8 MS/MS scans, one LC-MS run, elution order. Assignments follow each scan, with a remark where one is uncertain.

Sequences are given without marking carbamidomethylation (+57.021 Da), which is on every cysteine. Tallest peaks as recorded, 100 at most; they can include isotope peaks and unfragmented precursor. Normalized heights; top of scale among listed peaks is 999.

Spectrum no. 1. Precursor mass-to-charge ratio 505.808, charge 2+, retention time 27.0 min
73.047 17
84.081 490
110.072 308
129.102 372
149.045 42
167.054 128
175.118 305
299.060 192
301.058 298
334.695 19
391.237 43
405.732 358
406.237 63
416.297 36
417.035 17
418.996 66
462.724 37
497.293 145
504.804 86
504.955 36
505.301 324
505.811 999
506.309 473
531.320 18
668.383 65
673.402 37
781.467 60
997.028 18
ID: KTLHDKLR (99%)
Mods: none | Chemical formula: C44H79N15O12 | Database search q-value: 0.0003 | Protein: HTH-type transcriptional regulatory protein TyrR (dctD-I, Q88R71) | Order not shown by the fragments: K1-T2, K6-L7
Ion assignments:
imm K-17: 84.08
imm H: 110.07
y1: 175.12
y5(2+): 334.70
y6(2+): 391.24
y3: 416.30
prec-17(2+): 497.29
prec(2+): 505.81
prec(2+) 13C: 506.31
y4: 531.32
y5: 668.38
y6: 781.47

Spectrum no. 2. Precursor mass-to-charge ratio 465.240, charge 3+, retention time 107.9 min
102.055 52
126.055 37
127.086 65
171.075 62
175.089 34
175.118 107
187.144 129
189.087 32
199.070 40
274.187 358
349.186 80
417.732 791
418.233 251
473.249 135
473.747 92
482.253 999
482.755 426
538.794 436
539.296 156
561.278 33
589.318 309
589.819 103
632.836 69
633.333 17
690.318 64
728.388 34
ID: ESTLEGFRAEVR (99%)
Mods: none | Chemical formula: C59H96N18O21 | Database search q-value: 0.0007 | Protein: Trigger factor (tig, Q88KJ1) | Order not shown by the fragments: G6-E10
Ion assignments:
a1: 102.06
y1: 175.12
a2: 189.09
b2-18: 199.07
y2: 274.19
y7(2+): 417.73
y7(2+) 13C: 418.23
y8-18(2+): 473.25
y8-18(2+) 13C: 473.75
y8(2+): 482.25
y8(2+) 13C: 482.76
y9(2+): 538.79
y9(2+) 13C: 539.30
y10(2+): 589.32
y10(2+) 13C: 589.82
y11(2+): 632.84
y11(2+) 13C: 633.33

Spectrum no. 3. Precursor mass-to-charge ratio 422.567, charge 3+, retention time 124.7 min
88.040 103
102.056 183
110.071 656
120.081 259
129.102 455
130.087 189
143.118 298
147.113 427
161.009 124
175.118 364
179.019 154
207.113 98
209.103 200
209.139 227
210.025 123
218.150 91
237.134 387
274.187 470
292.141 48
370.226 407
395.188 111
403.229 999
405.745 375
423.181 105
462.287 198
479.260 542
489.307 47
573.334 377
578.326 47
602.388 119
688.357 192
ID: HVLEVDGIEVR (99%)
Mods: none | Chemical formula: C55H92N16O18 | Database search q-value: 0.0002 | Protein: Metallopeptidase (PP_2238, Q88KQ2) | Order not shown by the fragments: H1-V2, L3-E4, G7-I8
Ion assignments:
imm D: 88.04
imm E: 102.06
imm H: 110.07
y1: 175.12
a2: 209.14
b2: 237.13
y2: 274.19
y3: 403.23
b4: 479.26
y5: 573.33
b5: 578.33
y6: 688.36

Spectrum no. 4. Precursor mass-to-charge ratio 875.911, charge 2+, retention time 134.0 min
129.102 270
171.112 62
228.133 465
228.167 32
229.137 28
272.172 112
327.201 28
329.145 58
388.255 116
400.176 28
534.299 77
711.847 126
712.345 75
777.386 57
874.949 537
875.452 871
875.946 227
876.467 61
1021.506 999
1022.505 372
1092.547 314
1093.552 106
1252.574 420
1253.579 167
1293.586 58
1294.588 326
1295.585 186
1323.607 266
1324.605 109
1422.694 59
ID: VAEQACAPFGADVYPR (99%)
Mods: only the fixed ones | Chemical formula: C77H115N21O24S | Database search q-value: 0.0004 | Protein: Oxygen-dependent coproporphyrinogen-III oxidase (hemF, Q88RQ6) | Order not shown by the fragments: V1-A2, E3-Q4, P8-F9, G10-D12, V13-Y14, P15-R16
Ion assignments:
b2: 171.11
y2: 272.17
AEQ internal: 329.15
y4: 534.30
y7: 777.39
y9: 1021.51
y9 13C: 1022.51
y10: 1092.55
y10 13C: 1093.55
y11: 1252.57
y11 13C: 1253.58
y12: 1323.61
y12 13C: 1324.61

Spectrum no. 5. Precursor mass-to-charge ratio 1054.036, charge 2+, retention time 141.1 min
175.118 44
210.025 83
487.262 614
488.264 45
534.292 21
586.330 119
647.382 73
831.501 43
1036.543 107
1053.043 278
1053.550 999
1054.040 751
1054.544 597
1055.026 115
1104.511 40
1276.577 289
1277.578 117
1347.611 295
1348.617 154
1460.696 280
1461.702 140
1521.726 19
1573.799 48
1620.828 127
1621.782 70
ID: IKEYILAGDCMQVVPSQR (90%)
Mods: only the fixed ones | Chemical formula: C91H151N25O28S2 | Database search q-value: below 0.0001 | Order not shown by the fragments: I1-Y4, G8-D9, C10-V13, P15-Q17
Ion assignments:
y1: 175.12
y4: 487.26
y4 13C: 488.26
b4: 534.29
y5: 586.33
b5: 647.38
b7: 831.50
prec(2+): 1054.04
prec(2+) 13C: 1054.54
y9: 1104.51
y11: 1276.58
y11 13C: 1277.58
y12: 1347.61
y12 13C: 1348.62
y13: 1460.70
y13 13C: 1461.70
b13: 1521.73
y14: 1573.80
b14: 1620.83

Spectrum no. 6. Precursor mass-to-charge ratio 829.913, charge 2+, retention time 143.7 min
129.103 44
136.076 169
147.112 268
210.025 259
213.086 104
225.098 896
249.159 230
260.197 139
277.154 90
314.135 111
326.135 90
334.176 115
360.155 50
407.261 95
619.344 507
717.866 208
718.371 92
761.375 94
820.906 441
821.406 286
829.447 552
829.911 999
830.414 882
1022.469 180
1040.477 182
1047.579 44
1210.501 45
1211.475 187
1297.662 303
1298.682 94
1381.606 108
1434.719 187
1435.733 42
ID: HSHSYVESLPDFIK (99%)
Mods: none | Chemical formula: C76H111N19O23 | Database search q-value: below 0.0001 | Protein: Acetolactate synthase (ilvI, Q88DY8) | Order not shown by the fragments: S4-Y5, V6-L9, P10-D11
Ion assignments:
y1-18: 129.10
imm Y: 136.08
y1: 147.11
PD internal: 213.09
b2: 225.10
y2: 260.20
PDF internal: 360.16
y3: 407.26
y5: 619.34
y12(2+): 717.87
y12(2+) 13C: 718.37
y13(2+): 761.38
prec-18(2+): 820.91
prec-18(2+) 13C: 821.41
prec(2+): 829.91
prec(2+) 13C: 830.41
b9-18: 1022.47
b9: 1040.48
y9: 1047.58
y11: 1297.66
b12-18: 1381.61
y12: 1434.72
y12 13C: 1435.73

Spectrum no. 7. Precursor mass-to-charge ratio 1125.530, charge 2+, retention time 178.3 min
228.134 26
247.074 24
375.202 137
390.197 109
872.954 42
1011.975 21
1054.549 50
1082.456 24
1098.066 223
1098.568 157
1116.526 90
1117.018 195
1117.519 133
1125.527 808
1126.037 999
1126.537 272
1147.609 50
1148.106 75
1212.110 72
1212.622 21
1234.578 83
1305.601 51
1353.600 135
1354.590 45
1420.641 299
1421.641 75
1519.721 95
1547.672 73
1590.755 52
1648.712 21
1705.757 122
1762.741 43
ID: NLFLNTGHGTLGWTMACGSGR (90%)
Mods: only the fixed ones | Chemical formula: C96H148N30O29S2 | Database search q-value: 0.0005 | Protein: D-amino acid dehydrogenase 2 (dadA2, Q88CB1) | Order not shown by the fragments: N1-L2, G7-H8, G9-L11, G12-R21
Ion assignments:
b2: 228.13
b3: 375.20
y19(2+): 1011.98
y10: 1082.46
prec-18(2+): 1116.53
prec-17(2+): 1117.02
prec-17(2+) 13C: 1117.52
prec(2+): 1125.53
prec(2+) 13C: 1126.04
prec(2+) 13C2: 1126.54
y13: 1353.60
y15: 1547.67
y16: 1648.71
y17: 1762.74

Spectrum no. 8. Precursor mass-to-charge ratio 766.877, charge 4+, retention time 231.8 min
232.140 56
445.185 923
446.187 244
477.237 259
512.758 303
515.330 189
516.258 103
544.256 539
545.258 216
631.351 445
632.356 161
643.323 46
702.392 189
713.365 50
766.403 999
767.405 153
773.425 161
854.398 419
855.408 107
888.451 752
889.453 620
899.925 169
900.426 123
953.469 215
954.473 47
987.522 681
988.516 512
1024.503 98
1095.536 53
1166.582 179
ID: (pyro)-QRVETEQVAAAVNQM(ox)AATSQEVANHVQR (60%); or something else (40%)
Ion assignments:
TSQE internal: 446.19
b8(2+): 477.24
b9(2+): 512.76
b7: 854.40
b7 13C: 855.41
b8: 953.47
b8 13C: 954.47
b9: 1024.50
b10: 1095.54
b11: 1166.58

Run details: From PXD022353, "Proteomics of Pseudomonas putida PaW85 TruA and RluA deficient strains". The sample material stems from Pseudomonas putida KT2440. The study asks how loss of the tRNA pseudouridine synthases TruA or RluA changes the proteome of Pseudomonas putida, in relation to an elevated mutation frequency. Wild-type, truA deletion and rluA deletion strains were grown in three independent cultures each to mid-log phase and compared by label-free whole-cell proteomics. Cells grown in M9 glucose + casamino acids to mid-log (OD580 ~1.0); whole-cell proteome trypsin digested; label-free LC-MS/MS on Agilent 1200 nanoLC with LTQ Orbitrap XL; MaxQuant/Perseus quantification. The sample: strain: PaW85 (KT2440 isogenic); material: whole cells; genotype: truA deletion; medium: M9 glucose + casamino acids; time: mid-log phase. Cleavage enzyme: trypsin. Tandem mass spectra were obtained on LTQ Orbitrap XL.